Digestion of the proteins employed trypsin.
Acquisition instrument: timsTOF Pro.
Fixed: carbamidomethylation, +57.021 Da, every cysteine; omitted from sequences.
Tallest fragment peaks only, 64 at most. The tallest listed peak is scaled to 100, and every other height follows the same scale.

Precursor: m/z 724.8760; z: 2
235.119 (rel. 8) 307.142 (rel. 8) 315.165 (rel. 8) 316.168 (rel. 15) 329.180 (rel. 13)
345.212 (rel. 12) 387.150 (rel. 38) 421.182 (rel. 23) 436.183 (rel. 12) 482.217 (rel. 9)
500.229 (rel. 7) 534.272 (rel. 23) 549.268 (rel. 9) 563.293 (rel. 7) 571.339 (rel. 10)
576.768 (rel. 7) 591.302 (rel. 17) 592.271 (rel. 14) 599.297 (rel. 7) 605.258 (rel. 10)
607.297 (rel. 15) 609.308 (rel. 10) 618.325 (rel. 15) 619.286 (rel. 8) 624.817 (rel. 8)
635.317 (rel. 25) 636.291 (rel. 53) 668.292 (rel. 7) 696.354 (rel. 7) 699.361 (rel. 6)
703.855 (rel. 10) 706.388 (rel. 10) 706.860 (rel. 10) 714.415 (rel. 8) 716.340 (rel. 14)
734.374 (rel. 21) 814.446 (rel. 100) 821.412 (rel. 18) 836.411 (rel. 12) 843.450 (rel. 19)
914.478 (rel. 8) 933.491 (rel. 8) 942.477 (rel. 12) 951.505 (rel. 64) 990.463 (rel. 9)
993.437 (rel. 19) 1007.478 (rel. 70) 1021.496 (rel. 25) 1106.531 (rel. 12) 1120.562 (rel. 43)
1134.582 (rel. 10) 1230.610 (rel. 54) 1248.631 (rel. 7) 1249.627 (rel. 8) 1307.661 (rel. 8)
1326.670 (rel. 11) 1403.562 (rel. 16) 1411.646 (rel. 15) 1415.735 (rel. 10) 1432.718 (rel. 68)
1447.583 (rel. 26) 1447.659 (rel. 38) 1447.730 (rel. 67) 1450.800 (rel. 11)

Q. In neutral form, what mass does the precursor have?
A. 1447.737 Da; that is (m/z − 1.00728) times 2.

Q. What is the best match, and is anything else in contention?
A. TVQIGESVTINCK
Reliability: high

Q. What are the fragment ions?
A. 814.446 = b8 | 1007.478 = y9 | 1230.610 = y11-H2O | 1120.562 = y10 | 635.317 = y5 | 534.272 = y4 | 421.182 = y3 | 734.374 = y6 | 821.412 = y7 | 329.180 = b3 | 990.463 = y9-NH3 | 307.142 = y2 | 624.817 = y11²⁺ | 1249.627 = y11 iso1 | 1248.631 = y11

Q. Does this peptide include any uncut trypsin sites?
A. No site was missed.

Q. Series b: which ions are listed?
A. b3 and b8.

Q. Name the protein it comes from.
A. Uncharacterized protein LOC122135696 (LOC122135696, A0A9Q9ZS69, Cyprinus carpio), residues 266 to 278; it is shared, with other genes numbering 9.